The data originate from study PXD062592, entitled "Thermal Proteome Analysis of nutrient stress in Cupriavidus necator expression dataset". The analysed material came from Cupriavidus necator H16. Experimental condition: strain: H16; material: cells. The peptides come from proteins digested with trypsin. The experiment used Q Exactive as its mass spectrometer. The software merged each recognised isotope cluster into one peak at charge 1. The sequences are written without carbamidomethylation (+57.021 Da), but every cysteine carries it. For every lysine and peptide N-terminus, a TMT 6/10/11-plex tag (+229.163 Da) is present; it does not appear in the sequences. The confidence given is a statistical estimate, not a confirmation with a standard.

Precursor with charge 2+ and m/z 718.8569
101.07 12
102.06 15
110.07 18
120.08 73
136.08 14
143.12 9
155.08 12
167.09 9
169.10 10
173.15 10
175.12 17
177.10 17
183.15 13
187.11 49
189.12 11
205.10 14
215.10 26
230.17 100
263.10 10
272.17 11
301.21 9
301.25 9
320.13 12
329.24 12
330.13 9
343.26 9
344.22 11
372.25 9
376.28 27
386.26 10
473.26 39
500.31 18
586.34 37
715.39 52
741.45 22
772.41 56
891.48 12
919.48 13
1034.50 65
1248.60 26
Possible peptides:
1) NELEGFDVDVA | secure
Modified residues: only the fixed ones; Bond coverage: 8 of 10; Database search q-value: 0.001; From protein: ABC-type transporter, periplasmic component: PAAT family (H16_A0772, Q0KDK2); Residues: 61-71; Precursor neutral mass: 1435.699 Da
Fragment ions:
mz,ion
189.12,y_2+
344.22,b_1+
473.26,b_2+
586.34,b_3+
715.39,b_4+
772.41,b_5+
919.48,b_6+
1034.50,b_7+
1248.60,b_9+
891.48,a_6+
177.10,int GF-CO
187.11,int DV-CO
205.10,int GF
215.10,int DV
263.10,int FD
320.13,int GFD
330.13,int DVD
102.06,Imm-E
120.08,Imm-F
230.17,whole tag